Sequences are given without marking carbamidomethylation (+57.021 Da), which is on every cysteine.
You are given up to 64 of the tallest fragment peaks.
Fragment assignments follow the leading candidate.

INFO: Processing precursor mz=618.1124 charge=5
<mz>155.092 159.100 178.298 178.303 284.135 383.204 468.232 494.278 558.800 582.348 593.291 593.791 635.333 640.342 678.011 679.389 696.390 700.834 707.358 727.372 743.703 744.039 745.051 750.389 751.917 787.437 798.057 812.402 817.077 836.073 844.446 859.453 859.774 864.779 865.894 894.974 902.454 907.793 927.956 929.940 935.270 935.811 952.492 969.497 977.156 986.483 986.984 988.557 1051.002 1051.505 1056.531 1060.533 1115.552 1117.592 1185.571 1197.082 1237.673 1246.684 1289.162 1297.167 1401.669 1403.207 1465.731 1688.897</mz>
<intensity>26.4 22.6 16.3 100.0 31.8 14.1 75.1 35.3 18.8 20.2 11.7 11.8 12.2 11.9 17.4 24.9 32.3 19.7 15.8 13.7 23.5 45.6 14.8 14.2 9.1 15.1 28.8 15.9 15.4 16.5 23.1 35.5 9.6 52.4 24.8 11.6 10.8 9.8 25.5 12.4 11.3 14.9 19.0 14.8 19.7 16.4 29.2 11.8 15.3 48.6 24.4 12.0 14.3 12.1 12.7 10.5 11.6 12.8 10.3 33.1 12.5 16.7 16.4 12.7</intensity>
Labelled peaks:
159.100: z1 +R
582.348: z5
696.390: z6 +N
859.453: z7 +Y
494.278: z8++ +K
558.800: z9++ +E
679.389: z11++ +KI
844.446: z15++
894.974: z16++ +T
678.011: z18+++ +EN
902.454: z24+++
155.092: c1 +H
284.135: c2 +E
383.204: c3 +V
640.342: c5 +EK
727.372: c6 +S
969.497: c8 +EI
1056.531: c9 +S
1185.571: c10 +E
593.291: c10++
700.834: c12++ +NT
865.894: c16++
929.940: c17++ +K
986.483: c18++ +I
1051.002: c19++ +E
743.703: c20+++ +K
798.057: c21+++ +Y
836.073: c22+++ +N
977.156: c26+++
988.557: z8+H
1117.592: z9+H
1688.897: z15+H
593.791: c10++ iso1
744.039: c20+++ iso1
986.984: c18++ iso1
Peptide candidates:
* HEVEKSEISENTDASGKIEKYNVPLNR (confidence 99%)
Mods: none
Precursor mass error: -1.9 ppm
Protein match: LIM domain and actin-binding protein 1 (LIMA1, Q9UHB6)
Residues: 170-196
Organism: Homo sapiens
Observed mass: 3085.526 Da

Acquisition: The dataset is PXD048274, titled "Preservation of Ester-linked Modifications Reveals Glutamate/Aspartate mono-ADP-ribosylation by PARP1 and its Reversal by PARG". Species sampled: Homo sapiens. Sample conditions: strain: U2OS; material: cells; genotype: HPF1 knockout; treatment: hydrogen peroxide; dose: 2 mM; time: 10 min; extract: whole cell lysate, mono-ADP-ribose peptide enrichment. The enzyme used for digestion was trypsin. Instrument used: Orbitrap Fusion Lumos. Fragmentation used: ETD.